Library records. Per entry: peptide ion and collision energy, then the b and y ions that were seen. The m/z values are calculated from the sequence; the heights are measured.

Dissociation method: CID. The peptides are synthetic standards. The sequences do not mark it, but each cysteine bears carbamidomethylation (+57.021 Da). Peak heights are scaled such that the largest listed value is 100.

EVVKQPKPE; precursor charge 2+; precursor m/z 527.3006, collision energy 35
229.1183; 14% = b2
245.1132; 100% = y2
328.1867; 4% = b3
363.7109; 12% = y6++
373.2082; 5% = y3
405.2476; 3% = b7++
413.2451; 45% = y7++
453.7740; 10% = b8++
456.2816; 10% = b4
462.7793; 16% = y8++
470.2609; 40% = y4
584.3402; 34% = b5
598.3195; 14% = y5
681.3930; 3% = b6
726.4145; 27% = y6
809.4880; 43% = b7
825.4828; 24% = y7

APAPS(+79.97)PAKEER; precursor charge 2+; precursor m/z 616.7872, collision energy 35
175.1190; 8% = y1
240.1343; 20% = b3
304.1616; 35% = y2
316.6718; 16% = y5++
337.1870; 3% = b4
400.6888; 4% = b8++
433.2041; 13% = y3
448.6973; 92% = y7++
465.2101; 5% = b9++
497.2237; 100% = y8++
504.1854; 39% = b5
529.7313; 12% = b10++
532.7422; 34% = y9++
561.2991; 16% = y4
581.2686; 37% = y10++
601.2382; 29% = b6
632.3362; 6% = y5
672.2753; 9% = b7
729.3890; 22% = y6
800.3702; 17% = b8
896.3873; 8% = y7
929.4128; 14% = b9
993.4401; 14% = y8
1058.4554; 19% = b10
1064.4772; 4% = y9

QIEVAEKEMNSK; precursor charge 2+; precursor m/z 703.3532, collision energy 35
479.2282; 14% = y4
518.2606; 14% = y9++
582.7819; 14% = y10++
608.2708; 21% = y5
630.3005; 7% = b11++
639.3239; 21% = y11++
670.3406; 100% = b6
736.3658; 36% = y6
865.4084; 29% = y7
936.4455; 50% = y8
1035.5139; 21% = y9
1164.5565; 36% = y10

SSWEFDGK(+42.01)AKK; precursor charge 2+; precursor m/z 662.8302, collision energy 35
275.2078; 3% = y2
346.2449; 5% = y3
361.1506; 6% = b3
418.2372; 3% = y7++
482.7585; 5% = y8++
490.1932; 15% = b4
516.3504; 3% = y4
573.3719; 100% = y5
575.7982; 75% = y9++
619.3142; 19% = y10++
637.2617; 5% = b5
688.3988; 36% = y6
752.2886; 18% = b6
835.4672; 86% = y7
964.5098; 48% = y8
979.4156; 4% = b8
1050.4528; 8% = b9
1150.5891; 9% = y9
1178.5476; 5% = b10

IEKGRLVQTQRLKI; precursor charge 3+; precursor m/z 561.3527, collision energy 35
243.1339; 9% = b2
260.1969; 1% = y2
379.7478; 2% = y6++
398.7556; 5% = b7++
428.2504; 1% = b4
443.7771; 5% = y7++
462.7849; 4% = b8++
513.3087; 2% = b9++
529.3820; 8% = y4
549.8533; 13% = y9++
627.9039; 4% = y10++
655.3886; 29% = b11++
656.4146; 54% = y11++
657.4406; 9% = y5
697.4355; 2% = b6
711.9306; 19% = b12++
720.4621; 100% = y12++
758.4883; 9% = y6
775.9781; 17% = b13++
784.9834; 47% = y13++
796.5040; 2% = b7
886.5469; 5% = y7

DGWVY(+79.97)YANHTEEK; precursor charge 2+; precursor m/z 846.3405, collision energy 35
276.1554; 9% = y2
359.1350; 40% = b3
379.1774; 3% = y6++
405.1980; 4% = y3
458.2034; 13% = b4
506.2457; 22% = y4
593.7213; 2% = b9++
617.7424; 19% = y9++
643.3046; 22% = y5
644.2452; 8% = b10++
667.2767; 71% = y10++
701.2331; 23% = b5
708.7665; 2% = b11++
757.3475; 41% = y6
760.3163; 37% = y11++
773.2877; 7% = b12++
788.8270; 100% = y12++
828.3846; 75% = y7
864.2964; 8% = b6
935.3335; 10% = b7
991.4479; 72% = y8
1049.3765; 4% = b8
1186.4353; 17% = b9
1234.4777; 88% = y9
1287.4830; 4% = b10
1333.5460; 23% = y10
1416.5256; 23% = b11
1545.5682; 14% = b12

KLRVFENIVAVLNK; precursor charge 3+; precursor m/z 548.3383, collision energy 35
261.1557; 25% = y2
322.2105; 6% = y6++
374.2398; 19% = y3
378.7525; 6% = y7++
398.2874; 6% = b3
435.7740; 31% = y8++
444.2585; 25% = b7++
473.3082; 25% = y4
497.3558; 19% = b4
500.2953; 19% = y9++
500.8005; 75% = b8++
585.8533; 19% = b10++
635.3875; 19% = b11++
643.4138; 100% = y6
644.4243; 44% = b5
691.9296; 81% = b12++
701.4142; 6% = y12++
748.9510; 50% = b13++
756.4978; 12% = y7
757.9563; 25% = y13++
773.4669; 19% = b6
870.5407; 12% = y8
887.5098; 12% = b7

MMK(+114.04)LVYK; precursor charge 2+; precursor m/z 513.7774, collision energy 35
147.1128; 2% = y1
263.0883; 14% = b2
310.1761; 38% = y2
382.7369; 7% = y5++
409.2445; 19% = y3
440.7246; 1% = b6++
448.2571; 22% = y6++
505.2261; 59% = b3
522.3286; 24% = y4
618.3102; 14% = b4
717.3786; 31% = b5
764.4665; 100% = y5
880.4420; 21% = b6
895.5070; 22% = y6

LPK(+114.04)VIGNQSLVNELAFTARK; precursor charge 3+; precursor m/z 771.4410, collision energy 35
303.2139; 2% = y2
347.2057; 5% = y6++
374.2510; 5% = y3
403.7478; 5% = y7++
453.2820; 29% = b3
468.2691; 5% = y8++
475.2987; 15% = y4
525.2905; 15% = y9++
526.2984; 7% = b9++
552.3504; 29% = b4
574.8248; 17% = y10++
582.8404; 5% = b10++
622.3671; 41% = y5
631.3668; 5% = y11++
632.3746; 7% = b11++
665.4344; 27% = b5
674.8828; 5% = y12++
689.3961; 10% = b12++
693.4042; 49% = y6
722.4559; 10% = b6
738.9121; 5% = y13++
753.9174; 32% = b13++
795.9335; 7% = y14++
806.4883; 34% = y7
810.4594; 7% = b14++
824.4443; 37% = y15++
836.4988; 7% = b7
845.9780; 5% = b15++
880.9863; 100% = y16++
919.5121; 15% = b16++
930.5205; 37% = y17++
935.5309; 17% = y8
964.5574; 7% = b8
970.0360; 5% = b17++
1005.5546; 5% = b18++
1049.5739; 44% = y9
1051.5895; 29% = b9
1083.6051; 12% = b19++
1100.1158; 7% = y19++
1148.6422; 20% = y10
1164.6736; 7% = b10
1261.7263; 2% = y11
1263.7419; 7% = b11
1348.7583; 2% = y12

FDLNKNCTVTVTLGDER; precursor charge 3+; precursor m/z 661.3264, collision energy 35
263.1026; 3% = b2
304.1616; 15% = y2
345.6745; 2% = y6++
376.1867; 2% = b3
395.2087; 2% = y7++
419.1885; 9% = y3
445.7325; 2% = y8++
446.7027; 3% = b7++
476.2100; 100% = y4
490.2296; 5% = b4
495.2667; 3% = y9++
497.2266; 6% = b8++
545.7906; 3% = y10++
546.7607; 17% = b9++
589.2940; 35% = y5
597.2846; 37% = b10++
618.3246; 12% = b5
625.8059; 31% = y11++
646.8188; 38% = b11++
682.8274; 2% = y12++
690.3417; 67% = y6
697.3427; 24% = b12++
732.3675; 7% = b6
746.8749; 7% = y13++
753.8847; 32% = b13++
782.3954; 10% = b14++
789.4101; 19% = y7
803.8963; 8% = y14++
839.9089; 9% = b15++
860.4384; 8% = y15++
890.4578; 41% = y8
892.3982; 5% = b7
904.4302; 14% = b16++
917.9518; 3% = y16++
989.5262; 4% = y9
993.4459; 3% = b8
1092.5143; 7% = b9
1193.5619; 1% = b10

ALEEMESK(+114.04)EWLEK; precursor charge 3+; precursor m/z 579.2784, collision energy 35
185.1284; 8% = b2
276.1554; 2% = y2
314.1711; 2% = b3
389.2395; 3% = y3
443.2137; 2% = b4
473.7533; 2% = y6++
516.7369; 7% = b8++
647.3108; 7% = y9++
674.2979; 1% = b10++
703.2967; 6% = b6
704.3614; 6% = y5
711.8321; 19% = y10++
730.8400; 1% = b11++
776.3534; 100% = y11++
795.3613; 2% = b12++
832.8954; 4% = y12++
1033.5312; 1% = y7

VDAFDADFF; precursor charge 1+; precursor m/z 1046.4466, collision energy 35
433.2082; 3% = b4
548.2351; 9% = b5
614.2457; 4% = y5
619.2722; 12% = b6
734.2991; 33% = b7
761.3141; 5% = y6
832.3512; 5% = y7
881.3676; 100% = b8
947.3781; 1% = y8